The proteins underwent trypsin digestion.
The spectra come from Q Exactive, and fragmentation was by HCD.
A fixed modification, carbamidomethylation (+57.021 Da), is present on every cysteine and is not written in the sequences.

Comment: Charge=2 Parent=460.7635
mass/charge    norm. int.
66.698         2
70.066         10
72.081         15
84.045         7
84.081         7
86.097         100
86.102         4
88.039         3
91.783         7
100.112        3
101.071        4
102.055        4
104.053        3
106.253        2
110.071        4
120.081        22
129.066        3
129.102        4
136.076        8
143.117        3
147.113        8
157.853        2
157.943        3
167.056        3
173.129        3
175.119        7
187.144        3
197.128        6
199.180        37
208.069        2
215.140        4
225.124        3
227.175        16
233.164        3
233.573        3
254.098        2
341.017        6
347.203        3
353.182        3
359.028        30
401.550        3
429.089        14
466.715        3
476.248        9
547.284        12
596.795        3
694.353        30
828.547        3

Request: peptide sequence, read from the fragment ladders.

With m/z 460.7635 and charge 2+, the precursor has a neutral mass of 919.512 Da.

y ions read from the C-terminal end; the starting point is water plus a proton (19.018):
y1 175.119: +156.101 = R
y3 347.203: +172.084 = a gap, perhaps A + T
y4 476.248: +129.045 = E
y5 547.284: +71.036 = A
y6 694.353: +147.069 = F
From the final y ion to the full peptide (MH+): 226.17 = tentatively L/I + L/I

These steps get as far as {226.17}FAE{172.084}R, leaving the gaps open.

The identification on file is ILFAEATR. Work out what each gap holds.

The gap of 226.17 is IL, calculated 226.168.
The gap of 172.084 is AT, calculated 172.085.
Its calculated mass is 919.513 Da, and the precursor gives 919.512.

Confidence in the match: confident
Matched peaks: 84.045 imm(E-18), 86.097 imm(L/I), 102.055 imm(E), 120.081 imm(F), 175.119 y1, 199.180 a2, 227.175 b2, 347.203 y3, 476.248 y4, 547.284 y5, 694.353 y6